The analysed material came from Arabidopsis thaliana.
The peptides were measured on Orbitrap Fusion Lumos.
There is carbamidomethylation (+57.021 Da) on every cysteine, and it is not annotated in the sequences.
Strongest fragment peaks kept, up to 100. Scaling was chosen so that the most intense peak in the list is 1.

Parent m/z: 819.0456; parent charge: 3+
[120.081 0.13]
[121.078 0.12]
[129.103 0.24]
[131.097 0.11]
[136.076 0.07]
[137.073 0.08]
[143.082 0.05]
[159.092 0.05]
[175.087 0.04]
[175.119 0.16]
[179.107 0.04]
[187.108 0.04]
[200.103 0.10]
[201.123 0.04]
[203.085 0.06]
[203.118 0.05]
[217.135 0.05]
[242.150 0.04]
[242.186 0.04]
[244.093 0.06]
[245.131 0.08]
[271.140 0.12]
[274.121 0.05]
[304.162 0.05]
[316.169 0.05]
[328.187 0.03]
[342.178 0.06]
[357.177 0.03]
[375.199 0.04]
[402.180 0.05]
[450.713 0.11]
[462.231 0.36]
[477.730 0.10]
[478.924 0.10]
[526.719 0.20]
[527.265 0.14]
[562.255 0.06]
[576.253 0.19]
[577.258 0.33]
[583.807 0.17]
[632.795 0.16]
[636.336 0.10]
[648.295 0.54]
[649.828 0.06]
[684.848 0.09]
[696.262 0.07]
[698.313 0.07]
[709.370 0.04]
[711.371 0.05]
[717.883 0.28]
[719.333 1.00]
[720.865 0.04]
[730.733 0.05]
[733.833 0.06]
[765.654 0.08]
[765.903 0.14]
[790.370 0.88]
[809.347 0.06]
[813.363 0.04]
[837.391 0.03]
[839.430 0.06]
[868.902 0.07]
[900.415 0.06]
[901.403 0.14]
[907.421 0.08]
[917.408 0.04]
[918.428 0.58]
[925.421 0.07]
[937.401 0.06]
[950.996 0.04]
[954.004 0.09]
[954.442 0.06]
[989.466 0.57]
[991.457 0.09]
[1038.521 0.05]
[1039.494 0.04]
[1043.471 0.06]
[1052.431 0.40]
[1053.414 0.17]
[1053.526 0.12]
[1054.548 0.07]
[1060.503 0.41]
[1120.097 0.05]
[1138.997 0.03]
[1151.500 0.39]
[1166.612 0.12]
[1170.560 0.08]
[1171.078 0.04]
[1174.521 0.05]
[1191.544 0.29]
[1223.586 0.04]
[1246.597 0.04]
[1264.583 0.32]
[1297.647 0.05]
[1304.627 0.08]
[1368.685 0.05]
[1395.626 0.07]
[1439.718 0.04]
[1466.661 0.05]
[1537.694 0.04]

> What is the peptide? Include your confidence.
  KIS(+79.97)DGDLQDVLMAAQAAADSAER (0.99)

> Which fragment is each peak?
143.082 internal-AA, 175.087 internal-MA-CO, 175.119 y(1), 200.103 internal-AQ, 203.085 internal-MA, 217.135 internal-LM-CO, 242.150 internal-LQ, 242.186 b(2), 244.093 internal-QD, 245.131 internal-LM, 271.140 internal-AAQ, 274.121 internal-MAA, 304.162 y(2), 316.169 internal-LMA, 328.187 internal-DVL, 342.178 internal-AAQA, 357.177 internal-DLQ, 375.199 y(3), 402.180 internal-MAAQ, 450.713 y(9)-H2O^2, 462.231 y(4), 477.730 b(9)-H3PO4^2, 526.719 b(9)^2, 527.265 b(10)-H3PO4^2, 576.253 b(10)^2, 577.258 y(5), 583.807 b(11)-H3PO4^2, 632.795 b(11)^2, 648.295 y(6), 684.848 b(13)-H3PO4^2, 696.262 b(6), 698.313 b(12)^2, 711.371 b(7)-H3PO4, 719.333 y(7), 733.833 b(13)^2, 790.370 y(8), 809.347 b(7), 813.363 precursor-NH3^3, 839.430 b(8)-H3PO4, 868.902 b(16)^2, 900.415 y(9)-H2O, 901.403 y(9)-NH3, 918.428 y(9), 937.401 b(8), 989.466 y(10), 1043.471 y(11)-NH3, 1052.431 b(9), 1053.526 b(10)-H3PO4, 1060.503 y(11), 1151.500 b(10), 1166.612 b(11)-H3PO4, 1174.521 y(12)-NH3, 1191.544 y(12), 1264.583 b(11), 1297.647 b(12)-H3PO4, 1304.627 y(13), 1368.685 b(13)-H3PO4, 1395.626 b(12), 1439.718 b(14)-H3PO4, 1466.661 b(13), 1537.694 b(14)

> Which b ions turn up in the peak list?
b2, b6, b7, b8, b9, b10, b11, b12, b13, b14 and b16.